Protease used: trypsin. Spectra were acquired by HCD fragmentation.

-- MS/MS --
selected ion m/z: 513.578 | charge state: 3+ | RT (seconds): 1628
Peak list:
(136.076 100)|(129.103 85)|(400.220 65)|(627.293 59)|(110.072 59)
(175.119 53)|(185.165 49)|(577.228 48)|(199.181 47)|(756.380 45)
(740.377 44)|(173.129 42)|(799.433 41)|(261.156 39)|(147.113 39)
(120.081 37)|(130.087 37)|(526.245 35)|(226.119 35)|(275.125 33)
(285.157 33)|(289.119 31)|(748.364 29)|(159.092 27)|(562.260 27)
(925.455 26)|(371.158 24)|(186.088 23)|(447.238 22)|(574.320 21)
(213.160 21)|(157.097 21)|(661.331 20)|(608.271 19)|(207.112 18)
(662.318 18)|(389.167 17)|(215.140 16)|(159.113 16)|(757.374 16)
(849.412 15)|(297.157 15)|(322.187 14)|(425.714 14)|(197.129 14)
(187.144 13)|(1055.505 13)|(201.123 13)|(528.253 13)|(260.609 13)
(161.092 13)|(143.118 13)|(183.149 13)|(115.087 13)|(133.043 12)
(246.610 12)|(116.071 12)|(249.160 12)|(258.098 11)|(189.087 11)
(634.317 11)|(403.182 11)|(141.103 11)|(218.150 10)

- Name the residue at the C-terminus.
  K = lysine.

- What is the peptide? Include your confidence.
  HHNMGITSVDWNK
Match confidence: secure
Could also be: none in contention

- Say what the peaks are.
  immonium H at 110.072, y1-H2O at 129.103, y1-NH3 at 130.087, y1 at 147.113, immonium W at 159.092, b4(2+) at 260.609, y2 at 261.156, b2 at 275.125, b5(2+) at 289.119, b3-H2O at 371.158, b3 at 389.167, internal TSVD at 403.182, y3 at 447.238, y4 at 562.260, b5 at 577.228, y5 at 661.331, y6 at 748.364, y7 at 849.412

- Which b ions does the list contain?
  b2, b3, b4 and b5.

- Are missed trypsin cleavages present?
  No missed sites.

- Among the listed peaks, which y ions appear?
  y1, y2, y3, y4, y5, y6 and y7.

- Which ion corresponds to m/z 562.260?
  m/z 562.260 = y4; the last 4 residues (DWNK), charge 1+.